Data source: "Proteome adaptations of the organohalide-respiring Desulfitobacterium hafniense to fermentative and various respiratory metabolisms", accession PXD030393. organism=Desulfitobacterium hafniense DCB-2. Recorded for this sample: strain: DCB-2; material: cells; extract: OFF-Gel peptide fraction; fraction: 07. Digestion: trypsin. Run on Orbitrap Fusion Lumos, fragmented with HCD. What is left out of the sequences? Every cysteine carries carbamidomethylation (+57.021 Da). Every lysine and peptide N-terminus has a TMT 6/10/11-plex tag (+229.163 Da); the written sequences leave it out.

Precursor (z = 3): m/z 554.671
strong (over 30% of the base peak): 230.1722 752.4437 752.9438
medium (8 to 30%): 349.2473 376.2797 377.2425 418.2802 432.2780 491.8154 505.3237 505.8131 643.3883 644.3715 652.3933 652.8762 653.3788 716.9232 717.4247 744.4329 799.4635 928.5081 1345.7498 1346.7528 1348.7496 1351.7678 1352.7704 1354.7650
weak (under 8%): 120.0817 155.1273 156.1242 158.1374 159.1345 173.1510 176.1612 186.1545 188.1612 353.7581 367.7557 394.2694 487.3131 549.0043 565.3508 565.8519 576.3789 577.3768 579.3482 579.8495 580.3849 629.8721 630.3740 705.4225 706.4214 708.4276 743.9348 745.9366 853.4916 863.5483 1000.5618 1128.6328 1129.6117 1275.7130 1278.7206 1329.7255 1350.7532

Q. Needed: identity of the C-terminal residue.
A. K, that is, lysine.

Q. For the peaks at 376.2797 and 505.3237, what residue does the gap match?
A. The interval measures 129.0440 and matches glutamate (E), residue mass 129.0426.

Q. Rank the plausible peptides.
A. FKEFFEK
Confidence: 99%

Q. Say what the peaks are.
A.
m/z 120.0817: immonium F
m/z 230.1722: cleaved tag
m/z 349.2473: a1
m/z 367.7557: b2(2+)
m/z 376.2797: y1
m/z 377.2425: b1
m/z 432.2780: b3(2+)
m/z 487.3131: y2-H2O
m/z 505.3237: y2
m/z 505.8131: b4(2+)
m/z 579.3482: b5(2+)
m/z 579.8495: b5(2+) M+1
m/z 643.3883: y6(2+)
m/z 652.3933: y3
m/z 799.4635: y4
m/z 863.5483: b3
m/z 928.5081: y5

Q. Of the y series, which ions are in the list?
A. y1, y2, y3, y4, y5 and y6.

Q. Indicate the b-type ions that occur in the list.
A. b1, b2, b3, b4 and b5.

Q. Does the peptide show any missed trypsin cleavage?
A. The chain stayed uncut after K2, which makes 1.